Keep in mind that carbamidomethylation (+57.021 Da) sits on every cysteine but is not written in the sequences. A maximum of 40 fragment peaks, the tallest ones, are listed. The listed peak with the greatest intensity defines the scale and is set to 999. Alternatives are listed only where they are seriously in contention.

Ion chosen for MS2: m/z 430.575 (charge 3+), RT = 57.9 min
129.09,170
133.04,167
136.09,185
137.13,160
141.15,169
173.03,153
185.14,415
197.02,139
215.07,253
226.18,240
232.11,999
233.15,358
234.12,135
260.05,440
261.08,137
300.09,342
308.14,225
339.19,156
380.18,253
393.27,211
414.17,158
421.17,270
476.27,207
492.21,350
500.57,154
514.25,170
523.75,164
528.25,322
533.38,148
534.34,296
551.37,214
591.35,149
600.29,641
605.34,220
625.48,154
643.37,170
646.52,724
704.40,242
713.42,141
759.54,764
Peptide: DGVCVLGLHLAK[+8.0142]
Certainty: almost certain
Next best: none
PTMs: a heavy SILAC label on K12
Formula: C50[13C]6H96N14[15N]2O16S
Monoisotopic mass: 1288.7053 Da
Explained intensity: 24%
Bonds covered: 5 of 11
From protein: Nucleoporin NUP188 (NUP188, Q5SRE5)
Organism: Homo sapiens
Order not shown by the fragments: D1-G2, V3-V5, G7-H9, A11-K12
Explained peaks: 173.03 -> b2, 226.18 -> y2, 339.19 -> y3, 380.18 -> y7++, 414.17 -> b4-H2O, 476.27 -> y4 or b9++, 646.52 -> y6, 759.54 -> y7

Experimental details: Derived from Homo sapiens. The study maps the human mitochondrial TOM complex interactome and identifies TRABD as a new interactor. In this dataset, HEK293 cells were treated with TRABD siRNA or non-targeting siRNA, SILAC labelled, and lysates were mixed to measure the effect of TRABD knockdown on the cellular proteome, in four biological replicates with a label switch. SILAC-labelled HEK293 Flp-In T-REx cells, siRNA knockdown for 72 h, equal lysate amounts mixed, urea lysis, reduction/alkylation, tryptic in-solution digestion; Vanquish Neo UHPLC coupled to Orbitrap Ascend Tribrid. Sample conditions: strain: HEK293 Flp-In T-REx; material: whole cell lysate; medium: SILAC DMEM high glucose with 10% dialyzed FBS; time: 72 h after siRNA transfection; silac mix: TRABD siRNA versus non-targeting siRNA. The protease here was trypsin. Measured on Orbitrap Ascend (HCD). Fragment masses are of low resolution, good to about 0.5 m/z.